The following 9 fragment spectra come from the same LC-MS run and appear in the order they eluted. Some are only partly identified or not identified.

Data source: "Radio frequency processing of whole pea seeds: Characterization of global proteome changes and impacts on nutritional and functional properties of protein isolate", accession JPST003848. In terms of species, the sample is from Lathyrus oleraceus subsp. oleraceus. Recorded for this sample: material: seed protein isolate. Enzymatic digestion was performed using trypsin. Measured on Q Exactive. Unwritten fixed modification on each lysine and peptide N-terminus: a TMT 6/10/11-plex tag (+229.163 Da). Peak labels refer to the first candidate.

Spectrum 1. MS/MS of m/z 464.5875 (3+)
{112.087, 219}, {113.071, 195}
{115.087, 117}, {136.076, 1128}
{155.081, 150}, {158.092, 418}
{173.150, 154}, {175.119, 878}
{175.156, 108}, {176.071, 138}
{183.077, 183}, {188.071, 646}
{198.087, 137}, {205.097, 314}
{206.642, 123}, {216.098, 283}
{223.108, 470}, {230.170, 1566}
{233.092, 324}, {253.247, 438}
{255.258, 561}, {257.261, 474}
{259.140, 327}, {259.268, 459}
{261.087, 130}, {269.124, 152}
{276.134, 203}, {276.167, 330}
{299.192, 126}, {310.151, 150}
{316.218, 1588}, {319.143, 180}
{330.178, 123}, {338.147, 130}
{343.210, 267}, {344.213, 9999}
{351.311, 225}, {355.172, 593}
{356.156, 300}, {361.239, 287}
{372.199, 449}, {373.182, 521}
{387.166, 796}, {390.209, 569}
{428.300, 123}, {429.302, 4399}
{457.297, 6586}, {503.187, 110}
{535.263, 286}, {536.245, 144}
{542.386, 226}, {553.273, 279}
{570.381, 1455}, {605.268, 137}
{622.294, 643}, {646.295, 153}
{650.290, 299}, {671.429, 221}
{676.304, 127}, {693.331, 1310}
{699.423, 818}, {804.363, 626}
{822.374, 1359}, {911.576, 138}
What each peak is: y1 (175.119), y2 (276.167), y3 (390.209), y4 (553.273), y5 (622.294), y6 (693.331), y7 (822.374), b1 (344.213), b2 (457.297), b3 (570.381), b4 (699.423), y1-NH3 (158.092), y2-NH3 (259.140), y3-H2O (372.199), y3-NH3 (373.182), y4-H2O (535.263), y4-NH3 (536.245), y5-NH3 (605.268), y6-NH3 (676.304), y7-H2O (804.363), a1 (316.218), a2 (429.302), a3 (542.386), a4 (671.429), internal-NT-H2O (198.087), internal-S[Dehydrated]Y-CO (205.097), internal-NT (216.098), internal-S[Dehydrated]Y (233.092), imm R-NH3 (112.087), imm Y (136.076), intact tag (230.170)
Likeliest peptide: NILEAS[Dehydrated]YNTR - highly likely, 90%
Mods: dehydration on S6
Monoisotopic mass: 1390.7408 Da
Error: -0.1 ppm
Intensity explained: 81%
Observed mass: 1390.741 Da

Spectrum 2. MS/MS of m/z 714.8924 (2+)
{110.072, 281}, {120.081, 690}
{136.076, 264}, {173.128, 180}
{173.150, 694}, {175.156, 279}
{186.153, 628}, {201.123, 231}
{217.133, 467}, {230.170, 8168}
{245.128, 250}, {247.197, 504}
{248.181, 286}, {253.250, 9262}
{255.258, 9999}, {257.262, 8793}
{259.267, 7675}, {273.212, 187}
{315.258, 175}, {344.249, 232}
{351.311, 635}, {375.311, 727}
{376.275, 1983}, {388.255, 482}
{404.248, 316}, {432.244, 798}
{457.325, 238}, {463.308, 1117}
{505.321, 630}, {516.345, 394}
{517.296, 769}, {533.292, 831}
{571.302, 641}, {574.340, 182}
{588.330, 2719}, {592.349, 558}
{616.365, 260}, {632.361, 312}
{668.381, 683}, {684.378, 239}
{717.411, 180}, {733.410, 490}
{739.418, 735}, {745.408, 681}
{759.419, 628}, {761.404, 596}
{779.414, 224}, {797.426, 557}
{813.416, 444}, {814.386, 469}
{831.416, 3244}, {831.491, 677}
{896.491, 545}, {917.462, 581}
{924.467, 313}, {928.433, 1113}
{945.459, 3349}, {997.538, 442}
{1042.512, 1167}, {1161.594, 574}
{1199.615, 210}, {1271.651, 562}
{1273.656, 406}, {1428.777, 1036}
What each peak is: y1 (376.275), y2 (505.321), y3 (668.381), y4 (797.426), y5 (896.491), y6 (997.538), b1 (432.244), b2 (533.292), b3 (632.361), b4 (761.404), b5 (924.467), y4-H2O (779.414), a1 (404.248), a4 (733.410), precursor (1428.777), imm Y (136.076), intact tag (230.170)
Likeliest peptide: W[Oxidation]TVEYEK - about even, 40% or something else - about even, 60%
Observed mass: 1427.770 Da

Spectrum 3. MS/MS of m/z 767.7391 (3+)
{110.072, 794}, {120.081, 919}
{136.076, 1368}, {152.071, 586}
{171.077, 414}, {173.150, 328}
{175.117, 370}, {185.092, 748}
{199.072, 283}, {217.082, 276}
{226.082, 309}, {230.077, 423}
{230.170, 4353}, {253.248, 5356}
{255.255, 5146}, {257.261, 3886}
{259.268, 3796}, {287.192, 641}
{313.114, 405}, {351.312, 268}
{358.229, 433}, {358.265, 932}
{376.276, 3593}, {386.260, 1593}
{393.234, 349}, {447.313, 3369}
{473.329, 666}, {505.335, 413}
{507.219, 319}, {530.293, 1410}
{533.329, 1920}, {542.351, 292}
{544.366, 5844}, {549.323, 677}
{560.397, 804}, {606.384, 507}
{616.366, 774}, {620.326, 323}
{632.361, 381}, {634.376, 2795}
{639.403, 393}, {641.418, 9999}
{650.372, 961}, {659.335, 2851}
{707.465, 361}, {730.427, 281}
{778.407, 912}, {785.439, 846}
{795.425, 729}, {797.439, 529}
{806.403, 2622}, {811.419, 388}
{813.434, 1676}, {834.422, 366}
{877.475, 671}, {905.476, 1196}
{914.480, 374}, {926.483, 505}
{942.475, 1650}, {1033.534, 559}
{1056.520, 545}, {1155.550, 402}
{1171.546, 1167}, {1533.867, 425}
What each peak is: y1 (376.276), y2 (447.313), y3 (560.397), y4 (707.465), b1 (393.234), b2 (530.293), b3 (659.335), b4 (806.403), b5 (905.476), b6 (1033.534), y1-H2O (358.265), a4 (778.407), a5 (877.475), imm H (110.072), imm F (120.081), imm Y (136.076), intact tag (230.170)
Likeliest peptide: YHEFVQASESGEFLAK isolated at M+1 - almost certain, 99%
Mods: only the fixed ones
Monoisotopic mass: 2299.1890 Da
Intensity explained: 31%
Observed mass: 2300.195 Da (M+1 peak)

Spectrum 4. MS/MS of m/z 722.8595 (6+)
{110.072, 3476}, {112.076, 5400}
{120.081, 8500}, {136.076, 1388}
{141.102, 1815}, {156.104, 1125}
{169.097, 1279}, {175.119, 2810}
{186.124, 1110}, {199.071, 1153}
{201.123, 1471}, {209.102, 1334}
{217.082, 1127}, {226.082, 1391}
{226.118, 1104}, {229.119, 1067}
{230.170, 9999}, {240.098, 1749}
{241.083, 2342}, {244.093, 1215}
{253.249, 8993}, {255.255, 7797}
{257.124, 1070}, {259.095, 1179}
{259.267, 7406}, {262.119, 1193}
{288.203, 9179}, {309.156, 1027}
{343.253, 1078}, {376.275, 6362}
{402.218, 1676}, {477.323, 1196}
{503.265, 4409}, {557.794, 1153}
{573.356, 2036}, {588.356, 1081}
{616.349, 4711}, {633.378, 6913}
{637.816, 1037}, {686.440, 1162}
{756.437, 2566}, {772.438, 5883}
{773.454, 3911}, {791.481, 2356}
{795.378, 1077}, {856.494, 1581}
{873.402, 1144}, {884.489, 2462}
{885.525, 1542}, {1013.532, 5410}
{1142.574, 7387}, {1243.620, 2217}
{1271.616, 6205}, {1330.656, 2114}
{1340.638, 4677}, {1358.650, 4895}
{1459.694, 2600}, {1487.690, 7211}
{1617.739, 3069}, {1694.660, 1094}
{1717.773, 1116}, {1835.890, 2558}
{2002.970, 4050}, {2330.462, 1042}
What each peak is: no assignments
Likeliest peptide: no peptide assigned
Observed mass: 4331.113 Da

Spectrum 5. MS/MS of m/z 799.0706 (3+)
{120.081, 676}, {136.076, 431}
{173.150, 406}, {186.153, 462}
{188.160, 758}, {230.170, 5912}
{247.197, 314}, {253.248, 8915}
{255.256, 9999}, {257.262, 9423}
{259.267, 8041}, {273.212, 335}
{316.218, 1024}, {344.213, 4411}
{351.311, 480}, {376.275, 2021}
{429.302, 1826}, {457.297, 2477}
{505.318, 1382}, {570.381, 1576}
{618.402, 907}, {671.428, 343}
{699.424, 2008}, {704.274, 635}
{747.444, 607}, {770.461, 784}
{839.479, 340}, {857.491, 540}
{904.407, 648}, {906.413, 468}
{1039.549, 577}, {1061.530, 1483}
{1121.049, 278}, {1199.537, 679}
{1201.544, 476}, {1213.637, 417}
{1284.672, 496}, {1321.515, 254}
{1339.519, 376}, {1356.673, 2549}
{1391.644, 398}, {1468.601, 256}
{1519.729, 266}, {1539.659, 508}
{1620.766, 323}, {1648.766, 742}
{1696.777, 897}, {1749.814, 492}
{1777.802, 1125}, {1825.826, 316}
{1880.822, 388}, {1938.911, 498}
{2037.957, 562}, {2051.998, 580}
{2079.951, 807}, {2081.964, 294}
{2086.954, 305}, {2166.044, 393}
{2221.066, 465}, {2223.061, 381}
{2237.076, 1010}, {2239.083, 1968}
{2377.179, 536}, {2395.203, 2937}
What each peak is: y1 (376.275), y2 (505.318), y3 (618.402), y4 (747.444), y6 (1039.549), y9 (1391.644), y12 (1696.777), y13 (1825.826), y14 (1938.911), y15 (2051.998), b1 (344.213), b2 (457.297), b3 (570.381), b4 (699.424), b5 (770.461), b6 (857.491), b11 (1519.729), b12 (1648.766), b13 (1777.802), y13-H2O^2 (904.407), b6-H2O (839.479), a1 (316.218), a2 (429.302), a4 (671.428), a12 (1620.766), a13 (1749.814), precursor (2395.203), imm F (120.081), imm Y (136.076), intact tag (230.170)
Likeliest peptide: NILEASFNTDYEEIEK + a sodium ion in place of a proton (+21.982 Da) (site open) - highly likely, 90%
Observed mass: 2394.190 Da

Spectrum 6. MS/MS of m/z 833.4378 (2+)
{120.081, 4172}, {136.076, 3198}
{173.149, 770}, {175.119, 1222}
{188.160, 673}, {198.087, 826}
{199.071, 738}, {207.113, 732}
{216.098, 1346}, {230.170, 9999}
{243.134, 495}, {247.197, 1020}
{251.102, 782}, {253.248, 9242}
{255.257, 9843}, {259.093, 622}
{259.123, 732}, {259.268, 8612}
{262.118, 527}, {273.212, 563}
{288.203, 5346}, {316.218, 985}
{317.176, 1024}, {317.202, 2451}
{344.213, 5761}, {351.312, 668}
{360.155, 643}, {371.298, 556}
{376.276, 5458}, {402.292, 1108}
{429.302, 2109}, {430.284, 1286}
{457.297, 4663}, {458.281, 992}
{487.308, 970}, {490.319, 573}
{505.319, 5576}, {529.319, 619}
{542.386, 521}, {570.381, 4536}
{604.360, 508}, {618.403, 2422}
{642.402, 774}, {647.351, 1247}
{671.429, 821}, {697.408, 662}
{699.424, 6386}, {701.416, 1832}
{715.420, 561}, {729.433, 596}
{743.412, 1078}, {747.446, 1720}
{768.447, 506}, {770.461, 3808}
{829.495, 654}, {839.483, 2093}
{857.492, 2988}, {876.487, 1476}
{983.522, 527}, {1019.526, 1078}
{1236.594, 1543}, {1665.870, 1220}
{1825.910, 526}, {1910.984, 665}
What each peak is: y1 (175.119), y2 (288.203), y5 (647.351), y10 (1236.594), b1 (317.202), b2 (430.284), b5 (743.412), b7 (1019.526), a2 (402.292), a5 (715.420), precursor (1665.870), imm F (120.081), intact tag (230.170)
Likeliest peptide: SLPSEFEPFN[Deamidated]LR - more likely than not, 70% or something else - less likely, 30%
Observed mass: 1664.861 Da

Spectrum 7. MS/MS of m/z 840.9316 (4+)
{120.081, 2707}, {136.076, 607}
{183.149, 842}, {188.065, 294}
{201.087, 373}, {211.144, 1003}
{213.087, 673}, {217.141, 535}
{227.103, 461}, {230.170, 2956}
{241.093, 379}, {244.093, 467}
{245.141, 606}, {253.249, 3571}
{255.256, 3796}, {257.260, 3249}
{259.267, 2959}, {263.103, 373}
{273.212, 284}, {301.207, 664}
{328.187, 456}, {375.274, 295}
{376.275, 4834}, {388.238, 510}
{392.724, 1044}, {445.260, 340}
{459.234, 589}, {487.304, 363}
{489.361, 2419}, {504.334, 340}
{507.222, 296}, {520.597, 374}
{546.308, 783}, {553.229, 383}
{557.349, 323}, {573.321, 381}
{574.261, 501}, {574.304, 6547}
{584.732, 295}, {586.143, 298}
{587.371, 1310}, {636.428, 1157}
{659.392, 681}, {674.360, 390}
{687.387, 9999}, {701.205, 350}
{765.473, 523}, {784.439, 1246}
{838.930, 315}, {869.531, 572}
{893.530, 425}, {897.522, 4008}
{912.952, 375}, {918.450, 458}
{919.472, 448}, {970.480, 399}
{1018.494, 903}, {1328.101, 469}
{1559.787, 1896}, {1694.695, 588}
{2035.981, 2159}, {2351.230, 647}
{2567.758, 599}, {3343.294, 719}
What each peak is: y1 (376.275), y2 (489.361), y3 (636.428), y4 (765.473), y5 (893.530), y15^2 (1018.494), b1 (301.207), b2 (388.238), b3 (445.260), b4 (574.304), b5 (687.387), b6 (784.439), b7 (897.522), b14 (1559.787), b18 (2035.981), a1 (273.212), a4 (546.308), a5 (659.392), a7 (869.531), internal-LP-CO (183.149), internal-EA (201.087), internal-LP (211.144), internal-DQ (244.093), internal-FD (263.103), imm F (120.081), intact tag (230.170)
Likeliest peptide: ASGELPLVGNSAPDFEAEAVFDQEFIK with a sodium ion in place of a proton (+21.982 Da); the site is not settled - highly likely, 90%
Observed mass: 3359.697 Da

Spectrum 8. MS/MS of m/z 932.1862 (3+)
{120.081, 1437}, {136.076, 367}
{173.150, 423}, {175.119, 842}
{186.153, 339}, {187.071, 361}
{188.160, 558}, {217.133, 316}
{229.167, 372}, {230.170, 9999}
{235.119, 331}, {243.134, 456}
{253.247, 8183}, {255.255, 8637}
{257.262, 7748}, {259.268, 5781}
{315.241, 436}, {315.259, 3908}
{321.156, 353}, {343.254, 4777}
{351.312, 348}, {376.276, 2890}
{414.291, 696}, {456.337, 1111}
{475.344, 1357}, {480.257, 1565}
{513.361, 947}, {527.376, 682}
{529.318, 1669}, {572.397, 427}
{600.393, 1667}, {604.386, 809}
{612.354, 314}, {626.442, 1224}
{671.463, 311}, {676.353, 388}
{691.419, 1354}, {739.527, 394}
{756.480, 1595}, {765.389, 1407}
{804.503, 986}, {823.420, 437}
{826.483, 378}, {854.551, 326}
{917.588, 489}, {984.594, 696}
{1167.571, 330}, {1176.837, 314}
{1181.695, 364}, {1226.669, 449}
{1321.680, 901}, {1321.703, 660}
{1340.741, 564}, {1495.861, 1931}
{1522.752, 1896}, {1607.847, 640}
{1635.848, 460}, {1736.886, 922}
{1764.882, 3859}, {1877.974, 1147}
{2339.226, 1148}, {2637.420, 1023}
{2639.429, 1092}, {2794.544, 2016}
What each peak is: y1 (376.276), y2 (475.344), y3 (604.386), y4 (691.419), y5 (804.503), y6 (917.588), y20 (2339.226), b1 (343.254), b2 (456.337), b3 (513.361), b4 (600.393), b6 (756.480), b8 (984.594), b11 (1321.680), b13 (1522.752), b14 (1635.848), b15 (1764.882), b16 (1877.974), a1 (315.259), a4 (572.397), a14 (1607.847), a15 (1736.886), precursor (2794.544), intact tag (230.170)
Likeliest peptide: ILGSVGVEAEDSNIELLLSEVK + a sodium ion in place of a proton (+21.982 Da) (site open) - highly likely, 90%
Observed mass: 2793.537 Da

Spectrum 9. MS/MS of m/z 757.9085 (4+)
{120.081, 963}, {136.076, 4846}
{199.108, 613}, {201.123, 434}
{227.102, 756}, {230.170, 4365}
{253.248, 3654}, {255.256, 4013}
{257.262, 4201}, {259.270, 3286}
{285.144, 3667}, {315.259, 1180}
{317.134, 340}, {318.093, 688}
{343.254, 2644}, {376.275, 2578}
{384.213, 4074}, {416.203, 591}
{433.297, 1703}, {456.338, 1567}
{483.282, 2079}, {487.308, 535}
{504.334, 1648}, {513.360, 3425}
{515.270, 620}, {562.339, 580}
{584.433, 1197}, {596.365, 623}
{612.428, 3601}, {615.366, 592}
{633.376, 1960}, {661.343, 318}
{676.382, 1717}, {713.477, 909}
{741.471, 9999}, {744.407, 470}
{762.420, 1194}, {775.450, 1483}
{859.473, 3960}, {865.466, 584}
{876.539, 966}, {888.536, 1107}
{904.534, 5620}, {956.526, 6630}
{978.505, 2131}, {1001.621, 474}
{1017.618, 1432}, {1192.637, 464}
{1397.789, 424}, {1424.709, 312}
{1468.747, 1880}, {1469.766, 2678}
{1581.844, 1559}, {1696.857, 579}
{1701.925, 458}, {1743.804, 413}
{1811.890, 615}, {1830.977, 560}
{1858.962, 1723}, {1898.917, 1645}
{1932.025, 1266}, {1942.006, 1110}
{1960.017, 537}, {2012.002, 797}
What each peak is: y1 (376.275), y2 (504.334), y3 (633.376), y4 (762.420), y5 (859.473), y6 (956.526), y9^2 (661.343), y10 (1468.747), y11 (1581.844), y12 (1696.857), y13 (1811.890), y14 (1898.917), y15 (2012.002), b1 (343.254), b2 (456.338), b3 (513.360), b4 (612.428), b5 (741.471), b6 (904.534), b7 (1017.618), b14 (1858.962), b15 (1960.017), y2-NH3 (487.308), y3-H2O (615.366), y4-H2O (744.407), b15-H2O (1942.006), a1 (315.259), a4 (584.433), a5 (713.477), a6 (876.539), a14 (1830.977), a15 (1932.025), internal-PE-CO (199.108), internal-IS (201.123), internal-PE (227.102), internal-SDD (318.093), imm F (120.081), imm Y (136.076), intact tag (230.170)
Likeliest peptide: LIGVEYIISDDIFETLPPEEQK, carrying a sodium ion in place of a proton (+21.982 Da) at an undetermined site - highly likely, 90%
Observed mass: 3027.605 Da